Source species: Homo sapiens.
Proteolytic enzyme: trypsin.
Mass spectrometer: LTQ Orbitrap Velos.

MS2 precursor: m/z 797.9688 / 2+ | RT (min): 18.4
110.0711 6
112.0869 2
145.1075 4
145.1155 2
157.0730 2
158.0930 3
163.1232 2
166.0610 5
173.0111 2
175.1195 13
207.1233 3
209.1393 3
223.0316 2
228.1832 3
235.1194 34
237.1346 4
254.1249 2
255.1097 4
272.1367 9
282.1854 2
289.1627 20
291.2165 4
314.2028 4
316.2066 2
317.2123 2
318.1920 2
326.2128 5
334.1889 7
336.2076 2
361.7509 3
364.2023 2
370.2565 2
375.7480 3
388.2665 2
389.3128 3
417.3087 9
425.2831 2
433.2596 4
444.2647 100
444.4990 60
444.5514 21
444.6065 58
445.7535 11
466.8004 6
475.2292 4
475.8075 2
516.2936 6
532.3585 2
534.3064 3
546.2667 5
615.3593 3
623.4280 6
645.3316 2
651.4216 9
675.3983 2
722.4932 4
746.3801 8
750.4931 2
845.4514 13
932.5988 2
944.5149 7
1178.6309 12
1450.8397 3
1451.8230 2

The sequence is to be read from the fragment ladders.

The precursor appears at m/z 797.9688 with charge 2+; its neutral mass is 1593.923 Da.

Starting from water plus a proton (19.018), the y series reads from the C-terminus:
y1 175.1195: +156.1017 = R
y2 289.1627: +114.0432 = N
y? 475.2292: +186.0665 = a gap (could be W, or A + D, or E + G, in either order)
y? 546.2667: +71.0375 = A
y? 645.3316: +99.0649 = V
y? 746.3801: +101.0485 = T
y? 845.4514: +99.0713 = V
y? 944.5149: +99.0635 = V
y? 1178.6309: +234.1160 = a gap (could be A + Y, or F + S, or H + P, in either order)
The last y ion falls 416.30 short of MH+, which corresponds to K(+144.10) with the terminal +144.10

Stepping through the b ions from the N-terminus, beginning from a proton (1.007):
b1 417.3087: +416.3014 = K(+144.10) with the terminal +144.10
b3 651.4216: +234.1129 = a gap (could be A + Y, or F + S, or H + P, in either order)
b4 750.4931: +99.0715 = V

That gives [iTRAQ4plex]-K[iTRAQ4plex]<gap 234.1129>VVTVA<gap 186.0665>NR; these steps do not settle the rest.

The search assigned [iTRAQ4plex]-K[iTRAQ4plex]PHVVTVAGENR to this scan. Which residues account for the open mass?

- PH: calculated 234.112, observed 234.1129
- GE: calculated 186.064, observed 186.0665
Whole peptide: calculated 1593.919 Da, measured 1593.923.

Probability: 99%
Ion assignments: y2 at 289.1627, y1 at 175.1195, y8 at 845.4514, y11 at 1178.6309, y2-NH3 at 272.1367, b1 at 417.3087, b3 at 651.4216, y7 at 746.3801, internal PHV at 334.1889, y9 at 944.5149, Imm-H at 110.0711, a3 at 623.4280, b6-H2O^2 at 466.8004, y5 at 546.2667, cleaved tag at 145.1075, y4 at 475.2292, a4 at 722.4932, internal PHVV at 433.2596, y1-NH3 at 158.0930, internal PHVVT at 534.3064, a1 at 389.3128, y6 at 645.3316, b6-H2O at 932.5988, internal HVV at 336.2076, Imm-R-NH3 at 112.0869, b4 at 750.4931, b6^2 at 475.8075